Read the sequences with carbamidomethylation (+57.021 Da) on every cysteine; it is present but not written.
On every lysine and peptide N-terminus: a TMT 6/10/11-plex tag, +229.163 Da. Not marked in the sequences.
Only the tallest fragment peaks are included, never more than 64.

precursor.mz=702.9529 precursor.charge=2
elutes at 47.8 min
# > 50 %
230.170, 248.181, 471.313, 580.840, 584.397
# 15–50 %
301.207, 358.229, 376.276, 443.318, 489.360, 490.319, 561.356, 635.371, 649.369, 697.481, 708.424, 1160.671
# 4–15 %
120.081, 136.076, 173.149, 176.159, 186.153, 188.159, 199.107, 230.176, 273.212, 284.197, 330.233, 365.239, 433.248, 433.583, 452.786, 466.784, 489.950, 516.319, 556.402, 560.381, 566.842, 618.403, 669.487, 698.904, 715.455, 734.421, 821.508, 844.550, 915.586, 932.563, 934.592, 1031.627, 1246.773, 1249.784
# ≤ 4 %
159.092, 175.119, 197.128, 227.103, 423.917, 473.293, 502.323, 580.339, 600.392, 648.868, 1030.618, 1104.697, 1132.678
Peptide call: AGLLIFANK
Assignment confidence: 0.99
Close rivals: none
Modified residues: only the fixed ones
Chemical formula: C61[13C]8H115N13[15N]2O15
Theoretical neutral mass: 1403.8906 Da
Bonds covered: 8 of 8
Protein match: ADP-ribosylation factor-like protein 5A (Arl5a, P51646)
Measured neutral mass: 1403.891 Da
Stretches of unproven order: none
Peaks accounted for: 230.17 [tag ion]; 584.40 [b(4)]; 471.31 [b(3)]; 376.28 [y(1)]; 358.23 [b(2)]; 697.48 [b(5)]; 708.42 [y(4)]; 443.32 [a(3)]; 561.36 [y(3)]; 301.21 [b(1)]; 490.32 [y(2)]; 844.55 [b(6)]; 821.51 [y(5)]; 556.40 [a(4)]; 120.08 [imm. F]; 273.21 [a(1)]; 934.59 [y(6)]; 915.59 [b(7)]; 669.49 [a(5)]; 330.23 [a(2)]; 284.20 [GLL internal]; 1104.70 [y(8)]; 473.29 [y(2)-NH3]

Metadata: Species sampled: Rattus norvegicus. Sample conditions: material: whole brain. The sample was digested using trypsin. Acquired on Orbitrap Fusion with HCD.